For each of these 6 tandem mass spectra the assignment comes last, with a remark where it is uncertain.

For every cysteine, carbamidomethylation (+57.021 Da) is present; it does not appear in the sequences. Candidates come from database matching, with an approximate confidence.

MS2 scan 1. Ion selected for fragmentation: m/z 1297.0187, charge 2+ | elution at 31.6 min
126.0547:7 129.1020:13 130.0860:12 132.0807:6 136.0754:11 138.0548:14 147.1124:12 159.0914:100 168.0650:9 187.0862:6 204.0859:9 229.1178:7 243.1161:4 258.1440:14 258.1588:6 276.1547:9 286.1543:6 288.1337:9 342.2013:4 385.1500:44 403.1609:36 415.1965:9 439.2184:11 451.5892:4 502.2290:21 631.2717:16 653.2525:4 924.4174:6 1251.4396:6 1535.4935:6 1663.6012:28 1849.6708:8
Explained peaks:
| m/z | ion |
|---|---|
| 147.1124 | y1 +K |
| 276.1547 | y2 +E |
| 439.2184 | y3 +Y |
| 1251.4396 | y9 |
| 1663.6012 | y13 |
| 1849.6708 | y14 +W |
| 403.1609 | b3 +DTW |
| 502.2290 | b4 +V |
| 631.2717 | b5 +E |
| 129.1020 | y1-H2O |
| 130.0860 | y1-NH3 |
| 258.1440 | y2-H2O |
| 385.1500 | b3-H2O |
| 229.1178 | internal VE |
| 258.1588 | internal WV-CO |
| 286.1543 | internal WV |
| 288.1337 | internal TW |
| 342.2013 | internal VEL |
| 415.1965 | internal WVE |
| 136.0754 | Imm-Y |
| 159.0914 | Imm-W |
First choice: DTWVELWPEADECQDEEYEK plus a sodium ion in place of a proton (+21.982 Da), site not determined (40%) / anything else (60%)
Measured neutral mass: 2592.023 Da

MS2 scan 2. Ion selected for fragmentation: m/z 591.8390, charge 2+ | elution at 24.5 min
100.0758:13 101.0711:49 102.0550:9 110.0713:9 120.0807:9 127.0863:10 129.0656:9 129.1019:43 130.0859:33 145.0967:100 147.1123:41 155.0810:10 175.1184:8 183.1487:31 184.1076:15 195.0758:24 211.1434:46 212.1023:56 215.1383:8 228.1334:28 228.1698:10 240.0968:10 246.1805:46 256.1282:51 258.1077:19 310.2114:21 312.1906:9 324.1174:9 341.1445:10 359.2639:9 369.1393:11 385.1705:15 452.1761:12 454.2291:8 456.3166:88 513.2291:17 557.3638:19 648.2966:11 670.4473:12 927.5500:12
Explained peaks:
| m/z | ion |
|---|---|
| 147.1123 | y1 +K |
| 246.1805 | y2 +V |
| 359.2639 | y3 +L |
| 456.3166 | y4 +P |
| 557.3638 | y5 +T |
| 670.4473 | y6 +L |
| 927.5500 | y8 +EQ |
| 256.1282 | b2 +(+26.02)-TQ |
| 385.1705 | b3 +E |
| 513.2291 | b4 +Q |
| 129.1019 | y1-H2O |
| 130.0859 | y1-NH3 |
| 228.1698 | y2-H2O |
| 100.0758 | a1 |
| 228.1334 | a2 |
| 183.1487 | internal PL-CO |
| 211.1434 | internal PL |
| 215.1383 | internal LT |
| 240.0968 | internal QE-H2O |
| 258.1077 | internal QE |
| 310.2114 | internal PLV |
| 312.1906 | internal LTP |
| 101.0711 | Imm-Q |
| 102.0550 | Imm-E |
First choice: (+26.02)-TQEQLTPLVK (90%)
Calculated mass: 1181.6656 Da
Backbone bonds with an ion: 8 of 9
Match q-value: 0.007
Measured neutral mass: 1181.663 Da

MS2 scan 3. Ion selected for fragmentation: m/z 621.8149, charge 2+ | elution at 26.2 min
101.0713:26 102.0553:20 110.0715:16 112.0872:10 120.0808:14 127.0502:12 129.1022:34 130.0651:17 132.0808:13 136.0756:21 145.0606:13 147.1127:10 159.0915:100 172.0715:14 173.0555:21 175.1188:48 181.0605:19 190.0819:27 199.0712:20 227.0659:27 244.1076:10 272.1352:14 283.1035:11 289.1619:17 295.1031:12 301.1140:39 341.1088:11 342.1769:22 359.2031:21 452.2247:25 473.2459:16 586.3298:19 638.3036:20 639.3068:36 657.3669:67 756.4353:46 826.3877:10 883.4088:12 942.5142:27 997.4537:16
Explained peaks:
| m/z | ion |
|---|---|
| 175.1188 | y1 +R |
| 359.2031 | y3 +PS |
| 473.2459 | y4 +N |
| 586.3298 | y5 +L |
| 657.3669 | y6 +A |
| 756.4353 | y7 +V |
| 942.5142 | y8 +W |
| 173.0555 | b2 +N(+0.98)G |
| 301.1140 | b3 +Q |
| 342.1769 | y3-NH3 |
| 283.1035 | b3-H2O |
| 145.0606 | a2 |
| 101.0713 | Imm-Q |
| 112.0872 | Imm-R-NH3 |
| 159.0915 | Imm-W |
First choice: N(+0.98)GQWVALNPSR (95%)
Calculated mass: 1241.6153 Da
Backbone bonds with an ion: 8 of 10
Measured neutral mass: 1241.615 Da

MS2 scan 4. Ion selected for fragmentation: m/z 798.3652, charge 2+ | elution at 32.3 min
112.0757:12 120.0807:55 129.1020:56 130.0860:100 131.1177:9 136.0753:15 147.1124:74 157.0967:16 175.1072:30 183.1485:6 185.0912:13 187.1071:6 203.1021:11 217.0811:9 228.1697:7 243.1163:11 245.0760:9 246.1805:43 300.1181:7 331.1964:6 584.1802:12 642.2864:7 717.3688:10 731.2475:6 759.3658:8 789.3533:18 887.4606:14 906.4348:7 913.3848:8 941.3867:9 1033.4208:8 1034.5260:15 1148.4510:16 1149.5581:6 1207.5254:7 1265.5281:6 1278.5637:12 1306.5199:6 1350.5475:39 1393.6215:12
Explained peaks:
| m/z | ion |
|---|---|
| 147.1124 | y1 +K |
| 246.1805 | y2 +V |
| 1149.5581 | y9 |
| 1393.6215 | y11 +DE |
| 203.1021 | b2 +TT |
| 584.1802 | b5 +DED(+21.98) |
| 731.2475 | b6 +F |
| 941.3867 | b8 +PL |
| 1350.5475 | b11 +FFD |
| 129.1020 | y1-H2O |
| 130.0860 | y1-NH3 |
| 228.1697 | y2-H2O |
| 185.0912 | b2-H2O |
| 300.1181 | b3-H2O |
| 175.1072 | a2 |
| 913.3848 | a8 |
| 789.3533 | precursor-H2O++ |
| 217.0811 | internal TD |
| 245.0760 | internal DE |
| 120.0807 | Imm-F |
First choice: TTDEDFPLFFDVK + a sodium ion in place of a proton (+21.982 Da) (site open) (90%)
Measured neutral mass: 1594.716 Da

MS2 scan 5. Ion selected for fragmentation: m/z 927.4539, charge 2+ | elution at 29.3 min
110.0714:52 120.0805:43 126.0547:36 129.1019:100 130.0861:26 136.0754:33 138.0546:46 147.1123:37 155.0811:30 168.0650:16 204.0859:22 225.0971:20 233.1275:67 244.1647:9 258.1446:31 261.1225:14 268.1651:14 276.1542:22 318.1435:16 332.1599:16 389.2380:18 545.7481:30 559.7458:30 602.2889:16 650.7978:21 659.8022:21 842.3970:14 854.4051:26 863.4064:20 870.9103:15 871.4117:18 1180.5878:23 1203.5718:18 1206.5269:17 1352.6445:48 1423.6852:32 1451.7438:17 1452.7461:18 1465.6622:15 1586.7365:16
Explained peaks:
| m/z | ion |
|---|---|
| 147.1123 | y1 +K |
| 276.1542 | y2 +E |
| 389.2380 | y3 +L |
| 1180.5878 | y10 |
| 1352.6445 | y12 +GD |
| 1423.6852 | y13 +A |
| 1586.7365 | y14 +Y |
| 842.3970 | y15++ +P |
| 870.9103 | y16++ +G |
| 268.1651 | b3 +LGP |
| 559.7458 | b11++ |
| 659.8022 | b13++ +LS |
| 1465.6622 | b14 +F |
| 854.4051 | b16++ +LE |
| 129.1019 | y1-H2O |
| 130.0861 | y1-NH3 |
| 258.1446 | y2-H2O |
| 650.7978 | b13-H2O++ |
| 155.0811 | internal GP |
| 233.1275 | internal PY-CO |
| 261.1225 | internal PY |
| 318.1435 | internal GPY |
| 332.1599 | internal PYA |
| 110.0714 | Imm-H |
| 120.0805 | Imm-F |
| 136.0754 | Imm-Y |
| 871.4117 | y16++ M+1 |
First choice: LGPYAGDVEGHLSFLEK, carrying a sodium ion in place of a proton (+21.982 Da) at an undetermined site (90%)
Measured neutral mass: 1852.893 Da

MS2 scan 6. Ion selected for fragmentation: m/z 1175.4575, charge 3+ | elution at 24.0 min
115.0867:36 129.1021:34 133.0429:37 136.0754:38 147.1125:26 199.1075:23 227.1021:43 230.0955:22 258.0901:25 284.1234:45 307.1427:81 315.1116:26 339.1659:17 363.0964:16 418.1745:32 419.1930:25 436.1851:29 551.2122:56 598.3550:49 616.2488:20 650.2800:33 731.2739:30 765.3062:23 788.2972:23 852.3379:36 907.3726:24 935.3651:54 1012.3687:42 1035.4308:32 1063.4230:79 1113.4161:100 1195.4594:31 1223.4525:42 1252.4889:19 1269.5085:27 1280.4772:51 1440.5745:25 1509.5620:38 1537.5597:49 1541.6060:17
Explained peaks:
| m/z | ion |
|---|---|
| 147.1125 | y1 +K |
| 307.1427 | y2 +C |
| 436.1851 | y3 +E |
| 551.2122 | y4 +D |
| 650.2800 | y5 +V |
| 765.3062 | y6 +D |
| 852.3379 | y7 +S |
| 1012.3687 | y8 +C |
| 1113.4161 | y9 +T |
| 1269.5085 | y11 +GV |
| 1440.5745 | y13 +GN |
| 1541.6060 | y14 +T |
| 616.2488 | b5 |
| 731.2739 | b6 +D |
| 788.2972 | b7 +G |
| 935.3651 | b8 +F |
| 1063.4230 | b9 +Q |
| 1223.4525 | b10 +C |
| 1280.4772 | b11 +G |
| 1537.5597 | b13 +PC |
| 129.1021 | y1-H2O |
| 418.1745 | y3-H2O |
| 1195.4594 | y10-NH3 |
| 1252.4889 | y11-NH3 |
| 133.0429 | a1 |
| 907.3726 | a8 |
| 1035.4308 | a9 |
| 1509.5620 | a13 |
| 199.1075 | internal PE-CO |
| 227.1021 | internal PE |
| 230.0955 | internal PC-CO |
| 258.0901 | internal PC |
| 284.1234 | internal PEG |
| 315.1116 | internal CGP |
| 363.0964 | internal CSD |
| 136.0754 | Imm-Y |
First choice: CTN(-17.03)TRDGFQCGPCPEGYTGNGVTCSDVDECK (70%) / anything else (30%)
Measured neutral mass: 3523.351 Da

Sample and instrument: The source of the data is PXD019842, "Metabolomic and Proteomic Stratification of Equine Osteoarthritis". Sample organism: Equus caballus. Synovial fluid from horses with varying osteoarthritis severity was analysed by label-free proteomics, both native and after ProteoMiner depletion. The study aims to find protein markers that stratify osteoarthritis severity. Proteins were digested with trypsin. These spectra were measured on Q Exactive.